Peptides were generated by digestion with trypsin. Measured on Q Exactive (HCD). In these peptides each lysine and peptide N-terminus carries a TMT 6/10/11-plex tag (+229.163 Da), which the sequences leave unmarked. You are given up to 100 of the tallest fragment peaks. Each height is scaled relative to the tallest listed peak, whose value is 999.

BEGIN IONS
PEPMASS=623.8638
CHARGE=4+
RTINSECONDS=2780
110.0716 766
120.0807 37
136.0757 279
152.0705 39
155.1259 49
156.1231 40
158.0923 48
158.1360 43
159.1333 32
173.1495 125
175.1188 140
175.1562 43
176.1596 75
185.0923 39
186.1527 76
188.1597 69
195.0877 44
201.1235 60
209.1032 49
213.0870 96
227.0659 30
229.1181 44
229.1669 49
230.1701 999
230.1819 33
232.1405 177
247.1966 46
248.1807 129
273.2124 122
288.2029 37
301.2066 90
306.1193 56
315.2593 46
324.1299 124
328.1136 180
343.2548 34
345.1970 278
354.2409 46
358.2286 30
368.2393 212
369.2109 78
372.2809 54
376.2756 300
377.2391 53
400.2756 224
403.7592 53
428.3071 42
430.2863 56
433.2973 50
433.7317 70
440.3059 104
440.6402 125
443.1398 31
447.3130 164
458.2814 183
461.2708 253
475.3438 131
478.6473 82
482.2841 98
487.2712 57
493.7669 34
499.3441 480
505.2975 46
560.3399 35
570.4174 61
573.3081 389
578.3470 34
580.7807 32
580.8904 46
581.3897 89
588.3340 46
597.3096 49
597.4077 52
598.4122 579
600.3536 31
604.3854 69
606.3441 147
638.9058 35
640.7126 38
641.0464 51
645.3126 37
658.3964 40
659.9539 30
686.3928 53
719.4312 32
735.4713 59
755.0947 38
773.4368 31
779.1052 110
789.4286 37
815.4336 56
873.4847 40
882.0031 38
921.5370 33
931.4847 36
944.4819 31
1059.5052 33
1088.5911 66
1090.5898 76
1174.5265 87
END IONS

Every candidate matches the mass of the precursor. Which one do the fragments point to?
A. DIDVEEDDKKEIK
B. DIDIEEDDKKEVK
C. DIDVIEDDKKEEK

Answer: B (DIDIEEDDKKEVK).

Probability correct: 99%
Fragment matches: intact tag at 230.1701 | b1 at 345.1970 | y1 at 376.2756 | a2 at 430.2863 | y5^3+ at 440.3059 | y5^3+ isotope at 440.6402 | b2 at 458.2814 | y2 at 475.3438 | y6^3+ at 478.6473 | b3 at 573.3081 | y3 at 604.3854 | y10^3+ at 640.7126 | y10^3+ isotope at 641.0464 | a4 at 658.3964 | y5^2+ at 659.9539 | b4 at 686.3928 | b5 at 815.4336 | b6 at 944.4819 | b7 at 1059.5052 | b8 at 1174.5265